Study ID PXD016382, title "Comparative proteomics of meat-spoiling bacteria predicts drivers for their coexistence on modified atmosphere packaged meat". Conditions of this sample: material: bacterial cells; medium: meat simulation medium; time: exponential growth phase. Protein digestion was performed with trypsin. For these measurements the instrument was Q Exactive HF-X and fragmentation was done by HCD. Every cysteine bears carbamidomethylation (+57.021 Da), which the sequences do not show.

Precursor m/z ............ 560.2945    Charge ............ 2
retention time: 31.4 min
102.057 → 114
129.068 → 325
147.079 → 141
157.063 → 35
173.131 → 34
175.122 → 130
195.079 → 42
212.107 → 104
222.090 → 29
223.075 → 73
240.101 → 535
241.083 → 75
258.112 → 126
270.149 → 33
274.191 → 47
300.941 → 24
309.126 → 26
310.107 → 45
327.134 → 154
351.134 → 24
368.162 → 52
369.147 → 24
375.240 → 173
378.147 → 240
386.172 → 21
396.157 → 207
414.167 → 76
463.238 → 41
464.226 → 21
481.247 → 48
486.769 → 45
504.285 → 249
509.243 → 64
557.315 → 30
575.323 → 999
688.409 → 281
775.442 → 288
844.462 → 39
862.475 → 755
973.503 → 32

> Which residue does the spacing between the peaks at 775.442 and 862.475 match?
With a residue mass of 87.032, serine (S) matches the gap of 87.033.

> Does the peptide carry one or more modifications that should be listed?
Negative.

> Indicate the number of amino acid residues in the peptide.
A total of 10 residues.

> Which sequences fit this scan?
EQSSIAETVR
Match probability: 0.99
Runners-up: n/a

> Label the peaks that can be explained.
102.057 is a1 | 175.122 is y1 | 240.101 is b2-H2O | 241.083 is b2-NH3 | 258.112 is b2 | 274.191 is y2 | 327.134 is b3-H2O | 375.240 is y3 | 414.167 is b4-H2O | 486.769 is y9-H2O^2 | 504.285 is y4 | 557.315 is y5-H2O | 575.323 is y5 | 688.409 is y6 | 775.442 is y7 | 844.462 is y8-H2O | 862.475 is y8 | 973.503 is y9-NH3

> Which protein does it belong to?
Peptide chain release factor 1 (prfA, A0A1D2KDG6, Brochothrix thermosphacta), residues 37 to 46.

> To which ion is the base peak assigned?
It is y5 at m/z 575.323: the last 5 residues (AETVR), charge 1+.

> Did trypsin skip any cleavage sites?
No.